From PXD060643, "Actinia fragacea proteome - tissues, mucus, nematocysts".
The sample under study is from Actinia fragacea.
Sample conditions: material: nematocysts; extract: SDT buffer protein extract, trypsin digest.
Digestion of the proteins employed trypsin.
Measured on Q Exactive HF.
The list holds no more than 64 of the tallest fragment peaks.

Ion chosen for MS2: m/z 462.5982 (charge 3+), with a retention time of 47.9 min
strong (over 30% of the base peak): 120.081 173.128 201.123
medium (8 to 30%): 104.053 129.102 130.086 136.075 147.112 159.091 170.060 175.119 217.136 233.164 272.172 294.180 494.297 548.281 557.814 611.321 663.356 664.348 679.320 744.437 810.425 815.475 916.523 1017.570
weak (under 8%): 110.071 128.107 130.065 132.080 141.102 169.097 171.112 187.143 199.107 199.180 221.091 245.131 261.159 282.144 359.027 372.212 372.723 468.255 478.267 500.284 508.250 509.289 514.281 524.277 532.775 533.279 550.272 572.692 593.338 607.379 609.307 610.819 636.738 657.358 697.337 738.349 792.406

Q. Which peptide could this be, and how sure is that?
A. SLAPTTAHISLFK, probability 0.99

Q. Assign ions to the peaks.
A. 110.071 (H immonium), 120.081 (F immonium), 129.102 (y1-H2O), 130.086 (y1-NH3), 141.102 (int. AP-CO), 147.112 (y1), 169.097 (int. AP), 171.112 (int. PT-CO), 173.128 (a2), 199.107 (int. PT), 201.123 (b2), 233.164 (int. LF-CO), 261.159 (int. LF), 294.180 (y2), 372.212 (y10^3), 372.723 (y6^2), 494.297 (y4), 500.284 (y9-H2O^2), 508.250 (int. PTTAH), 509.289 (y9^2), 557.814 (y10^2), 593.338 (y11^2), 607.379 (y5), 744.437 (y6), 815.475 (y7), 916.523 (y8), 1017.570 (y9)